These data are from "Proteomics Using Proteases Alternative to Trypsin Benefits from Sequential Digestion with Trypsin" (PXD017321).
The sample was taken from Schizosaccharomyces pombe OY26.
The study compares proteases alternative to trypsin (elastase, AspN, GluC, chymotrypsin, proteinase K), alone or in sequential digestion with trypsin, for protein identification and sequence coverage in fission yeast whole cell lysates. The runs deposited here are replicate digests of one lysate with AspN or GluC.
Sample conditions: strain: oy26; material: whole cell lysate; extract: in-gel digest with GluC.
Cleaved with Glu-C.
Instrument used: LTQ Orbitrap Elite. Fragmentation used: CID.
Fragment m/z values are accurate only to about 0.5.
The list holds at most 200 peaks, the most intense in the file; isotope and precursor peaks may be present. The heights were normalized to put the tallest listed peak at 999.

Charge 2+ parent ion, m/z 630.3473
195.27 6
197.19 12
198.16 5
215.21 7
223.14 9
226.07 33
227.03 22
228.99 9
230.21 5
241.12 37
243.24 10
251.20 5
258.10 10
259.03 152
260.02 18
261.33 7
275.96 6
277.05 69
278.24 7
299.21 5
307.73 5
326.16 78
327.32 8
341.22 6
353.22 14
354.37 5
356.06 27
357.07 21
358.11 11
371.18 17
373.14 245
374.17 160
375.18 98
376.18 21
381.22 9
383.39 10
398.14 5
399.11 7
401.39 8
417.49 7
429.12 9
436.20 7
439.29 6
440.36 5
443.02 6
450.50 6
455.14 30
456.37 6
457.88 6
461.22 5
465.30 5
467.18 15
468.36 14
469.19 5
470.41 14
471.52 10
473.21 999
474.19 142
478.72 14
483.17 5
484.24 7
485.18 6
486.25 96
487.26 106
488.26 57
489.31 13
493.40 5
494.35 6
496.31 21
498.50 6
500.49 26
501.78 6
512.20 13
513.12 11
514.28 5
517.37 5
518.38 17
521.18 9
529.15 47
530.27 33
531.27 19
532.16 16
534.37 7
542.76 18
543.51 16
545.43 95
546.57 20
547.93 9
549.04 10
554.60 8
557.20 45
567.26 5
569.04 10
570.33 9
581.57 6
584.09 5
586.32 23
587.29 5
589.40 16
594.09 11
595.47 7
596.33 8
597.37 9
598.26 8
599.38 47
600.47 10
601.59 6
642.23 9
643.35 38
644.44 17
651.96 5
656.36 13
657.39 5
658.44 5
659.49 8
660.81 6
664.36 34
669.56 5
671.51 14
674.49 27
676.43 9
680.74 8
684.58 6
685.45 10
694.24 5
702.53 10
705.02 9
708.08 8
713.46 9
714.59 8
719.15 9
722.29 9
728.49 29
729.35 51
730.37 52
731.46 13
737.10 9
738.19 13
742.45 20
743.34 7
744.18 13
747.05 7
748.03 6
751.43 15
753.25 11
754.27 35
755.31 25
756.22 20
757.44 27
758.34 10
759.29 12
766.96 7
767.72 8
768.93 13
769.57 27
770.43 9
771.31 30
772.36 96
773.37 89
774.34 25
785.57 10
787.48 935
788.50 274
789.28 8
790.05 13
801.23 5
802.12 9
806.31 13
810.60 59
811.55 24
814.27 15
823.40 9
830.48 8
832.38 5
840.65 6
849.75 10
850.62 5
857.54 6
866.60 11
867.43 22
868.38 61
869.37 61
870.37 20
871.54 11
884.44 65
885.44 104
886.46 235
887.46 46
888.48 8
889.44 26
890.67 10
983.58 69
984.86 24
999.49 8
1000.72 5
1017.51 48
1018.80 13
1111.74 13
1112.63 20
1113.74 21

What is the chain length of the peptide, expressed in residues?
Residues: 11.

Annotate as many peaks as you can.
473.21 is y4+, 787.48 is b7+, 788.50 is b7+ isotope, 259.03 is y2-H2O+, 474.19 is y4+ isotope, 277.05 is y2+, 983.58 is b9+, 884.44 is b8+, 1017.51 is y9+, 599.38 is b5-H2O+, 643.35 is y6+, 455.14 is y4-H2O+, 674.49 is b6+, 769.57 is b7-H2O+, 889.44 is y8+, 586.32 is y5+, 867.43 is b8-NH3+, 376.18 is y3+, 644.44 is y6+ isotope, 600.47 is b5-H2O+ isotope, 587.29 is y5+ isotope

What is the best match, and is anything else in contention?
LEKFVGIPVEE (prob. 99%)